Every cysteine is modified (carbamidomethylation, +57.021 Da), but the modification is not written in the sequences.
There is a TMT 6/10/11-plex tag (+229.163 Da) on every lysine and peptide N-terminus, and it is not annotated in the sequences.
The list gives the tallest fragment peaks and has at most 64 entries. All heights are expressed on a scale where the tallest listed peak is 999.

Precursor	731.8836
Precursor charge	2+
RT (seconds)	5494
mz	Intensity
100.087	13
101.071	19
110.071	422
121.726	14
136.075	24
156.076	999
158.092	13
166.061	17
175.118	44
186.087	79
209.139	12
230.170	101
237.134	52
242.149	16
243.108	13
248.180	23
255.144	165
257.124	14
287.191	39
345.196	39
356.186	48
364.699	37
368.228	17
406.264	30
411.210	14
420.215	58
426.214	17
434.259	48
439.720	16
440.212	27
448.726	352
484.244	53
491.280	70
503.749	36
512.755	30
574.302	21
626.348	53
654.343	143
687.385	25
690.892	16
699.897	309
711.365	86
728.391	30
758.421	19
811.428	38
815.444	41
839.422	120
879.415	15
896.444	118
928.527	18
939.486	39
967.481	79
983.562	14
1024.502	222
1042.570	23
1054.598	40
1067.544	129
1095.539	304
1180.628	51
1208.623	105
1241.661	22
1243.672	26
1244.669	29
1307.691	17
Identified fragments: 101.071: immonium Q, 110.071: immonium H, 136.075: immonium Y, 156.076: y1, 158.092: int. GQ-CO, 186.087: int. GQ, 230.170: cleaved tag, 237.134: y2-H2O, 242.149: int. GAL, 243.108: int. GQG, 255.144: y2, 257.124: int. QGA, 287.191: b1, 368.228: y3, 406.264: a2, 434.259: b2, 491.280: b3, 626.348: a4, 654.343: b4, 711.365: b5, 811.428: a6, 839.422: b6, 879.415: b7-NH3, 896.444: b7, 939.486: a8, 967.481: b8, 1024.502: b9, 1067.544: a10, 1095.539: b10, 1180.628: a11, 1208.623: b11, 1307.691: b12
Match: GFGYGQGAGALVH
Posterior probability: 99%
Molecular formula: C64[13C]4H100N17[15N]O18
Monoisotopic mass: 1461.7568 Da
Error: -2.8 ppm
Backbone bonds with an ion: 12 of 12
Precursor neutral mass: 1461.753 Da

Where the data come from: Origin (species): Mus musculus. Lysis in urea, Lys-C/trypsin digestion, TMT10plex labelling, pooled, basic pH reverse-phase fractionation into 18 fractions, nanoLC-MS/MS on Q Exactive Plus, data-dependent acquisition. Conditions of this sample: material: primary lung fibroblasts; tmt channels: control, hypoosmotic, hyperosmotic, low temperature, high temperature (duplicates) mixed in one run. Proteolysis: trypsin. The method of fragmentation was HCD.